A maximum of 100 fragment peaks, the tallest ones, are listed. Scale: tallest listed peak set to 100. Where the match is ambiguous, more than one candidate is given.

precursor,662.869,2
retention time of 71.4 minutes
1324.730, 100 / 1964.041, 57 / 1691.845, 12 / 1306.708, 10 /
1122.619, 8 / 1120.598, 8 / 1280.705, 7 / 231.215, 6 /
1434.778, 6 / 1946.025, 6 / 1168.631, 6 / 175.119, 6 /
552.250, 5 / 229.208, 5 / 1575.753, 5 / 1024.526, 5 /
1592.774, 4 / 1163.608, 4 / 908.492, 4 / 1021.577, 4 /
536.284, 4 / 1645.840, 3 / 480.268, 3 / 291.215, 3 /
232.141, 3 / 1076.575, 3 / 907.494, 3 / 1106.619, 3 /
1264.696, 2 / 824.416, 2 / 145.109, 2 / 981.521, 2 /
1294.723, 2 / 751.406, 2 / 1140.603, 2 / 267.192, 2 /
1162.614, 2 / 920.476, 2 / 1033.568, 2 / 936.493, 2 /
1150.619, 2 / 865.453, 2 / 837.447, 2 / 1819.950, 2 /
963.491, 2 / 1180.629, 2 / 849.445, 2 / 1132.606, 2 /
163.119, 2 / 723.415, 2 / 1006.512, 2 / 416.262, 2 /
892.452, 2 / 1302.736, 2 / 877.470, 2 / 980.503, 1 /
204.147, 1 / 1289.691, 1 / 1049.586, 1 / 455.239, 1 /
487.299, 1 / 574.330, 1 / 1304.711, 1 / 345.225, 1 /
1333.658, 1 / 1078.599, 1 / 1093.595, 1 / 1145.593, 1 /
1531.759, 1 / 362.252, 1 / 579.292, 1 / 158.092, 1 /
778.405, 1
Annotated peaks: 175.119 -> y1+, 574.330 -> y5+, 455.239 -> y8++, 1093.595 -> y10+, 232.141 -> b1+, 345.225 -> b2+, 416.262 -> b3+, 487.299 -> b4+, 751.406 -> b6+, 865.453 -> b7+, 936.493 -> b8+, 1150.619 -> b10+, 158.092 -> y1-NH3+, 892.452 -> y8-NH3+, 963.491 -> y9-NH3+, 1076.575 -> y10-NH3+, 1132.606 -> b10-H2O+, 204.147 -> a1+, 723.415 -> a6+, 908.492 -> a8+, 1122.619 -> a10+, 1324.730 -> precursor+, 145.109 -> whole tag
Putative peptide: (itraq4)-SIAALENAITR with a sodium ion in place of a proton (+21.982 Da); the site is not settled
ID confidence: tentative
Neutral mass: 1323.723 Da

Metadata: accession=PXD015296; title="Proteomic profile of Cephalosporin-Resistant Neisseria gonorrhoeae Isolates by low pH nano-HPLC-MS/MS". The sample material stems from Neisseria gonorrhoeae. Cells grown 20 h on GC agar, lysed in urea/SDS with sonication, reduced, alkylated, acetone-precipitated, trypsin-digested, iTRAQ 4plex labelled and pooled; high-pH RP fractionation into 12 fractions; nano-LC C18 on Q Exactive. Recorded for this sample: material: cells; medium: GC agar; time: 20 h growth; extract: whole-cell lysate, tryptic peptides; itraq channels: reference strain ATCC 49226 (114) and three cephalosporin-resistant clinical isolates (115, 116, 117). The digestion used trypsin. For these measurements the instrument was Q Exactive.